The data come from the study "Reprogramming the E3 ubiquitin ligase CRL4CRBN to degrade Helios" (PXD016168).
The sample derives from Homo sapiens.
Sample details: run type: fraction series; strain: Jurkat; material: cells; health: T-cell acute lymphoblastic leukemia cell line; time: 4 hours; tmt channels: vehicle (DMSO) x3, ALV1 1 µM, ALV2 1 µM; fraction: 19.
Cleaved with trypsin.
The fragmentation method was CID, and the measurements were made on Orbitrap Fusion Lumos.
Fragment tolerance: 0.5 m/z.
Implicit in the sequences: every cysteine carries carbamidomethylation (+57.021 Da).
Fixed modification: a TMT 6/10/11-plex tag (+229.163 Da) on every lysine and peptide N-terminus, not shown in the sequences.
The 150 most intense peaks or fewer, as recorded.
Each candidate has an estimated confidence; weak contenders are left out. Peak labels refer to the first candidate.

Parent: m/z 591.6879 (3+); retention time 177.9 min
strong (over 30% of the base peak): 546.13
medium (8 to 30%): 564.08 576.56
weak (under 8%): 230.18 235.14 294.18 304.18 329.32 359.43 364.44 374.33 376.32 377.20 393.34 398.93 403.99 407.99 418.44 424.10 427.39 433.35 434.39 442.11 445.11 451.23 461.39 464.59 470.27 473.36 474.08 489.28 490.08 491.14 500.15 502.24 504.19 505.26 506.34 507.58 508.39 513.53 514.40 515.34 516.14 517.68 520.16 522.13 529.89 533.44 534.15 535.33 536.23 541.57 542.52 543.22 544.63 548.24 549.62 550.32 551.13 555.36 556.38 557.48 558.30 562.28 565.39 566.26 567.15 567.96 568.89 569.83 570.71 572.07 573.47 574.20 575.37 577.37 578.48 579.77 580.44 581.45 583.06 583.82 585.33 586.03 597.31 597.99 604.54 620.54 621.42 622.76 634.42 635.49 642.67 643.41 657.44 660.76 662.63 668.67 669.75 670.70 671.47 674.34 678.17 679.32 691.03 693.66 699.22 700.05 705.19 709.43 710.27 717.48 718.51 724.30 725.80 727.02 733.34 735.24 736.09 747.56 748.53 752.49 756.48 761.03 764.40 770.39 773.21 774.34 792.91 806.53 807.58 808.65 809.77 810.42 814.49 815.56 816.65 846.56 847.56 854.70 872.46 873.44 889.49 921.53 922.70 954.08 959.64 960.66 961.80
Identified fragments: 376.32 = y1 +K, 433.35 = y2 +G, 580.44 = y3 +F, 814.49 = y5 +PH, 407.99 = y5++, 846.56 = b5, 959.64 = b6 +L, 434.39 = y2 M+1, 581.45 = y3 M+1
Best candidate: FQELVLPHFGK
Match probability: 90%
Modified residues: only the fixed ones | Elemental formula: C80[13C]8H135N17[15N]2O19 | Explained intensity: 12% | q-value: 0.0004 | Organism: Homo sapiens